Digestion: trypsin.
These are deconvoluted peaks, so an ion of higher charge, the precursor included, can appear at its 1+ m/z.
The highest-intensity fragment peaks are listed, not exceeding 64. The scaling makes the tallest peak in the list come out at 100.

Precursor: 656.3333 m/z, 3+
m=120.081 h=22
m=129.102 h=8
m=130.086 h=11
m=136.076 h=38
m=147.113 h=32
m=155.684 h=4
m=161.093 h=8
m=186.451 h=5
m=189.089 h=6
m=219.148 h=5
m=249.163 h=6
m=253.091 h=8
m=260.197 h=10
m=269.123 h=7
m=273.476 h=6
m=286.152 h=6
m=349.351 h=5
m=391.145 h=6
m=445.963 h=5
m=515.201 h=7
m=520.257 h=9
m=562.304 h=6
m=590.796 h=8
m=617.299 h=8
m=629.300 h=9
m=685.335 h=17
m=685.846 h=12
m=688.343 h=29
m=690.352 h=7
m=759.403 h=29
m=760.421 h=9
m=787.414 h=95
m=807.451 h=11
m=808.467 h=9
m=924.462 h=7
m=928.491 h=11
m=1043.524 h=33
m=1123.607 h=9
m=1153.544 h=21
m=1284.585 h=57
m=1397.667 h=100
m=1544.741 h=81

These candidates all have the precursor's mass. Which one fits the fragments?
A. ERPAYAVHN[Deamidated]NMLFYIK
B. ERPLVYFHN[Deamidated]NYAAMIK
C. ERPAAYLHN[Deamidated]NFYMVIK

The answer is A, ERPAYAVHN[Deamidated]NMLFYIK.

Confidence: 90%
Competing matches: ERPAYAVHNN[Deamidated]MLFYIK (prob. 5%)
Fragment matches under the best match:
147.113 → y1
260.197 → y2
928.491 → y7
1043.524 → y8
590.796 → y9++
286.152 → b2
617.299 → b5
688.343 → b6
787.414 → b7
924.462 → b8
520.257 → b9++
1153.544 → b10
1284.585 → b11
1397.667 → b12
1544.741 → b13
129.102 → y1-H2O
130.086 → y1-NH3
269.123 → b2-NH3
120.081 → F immonium
136.076 → Y immonium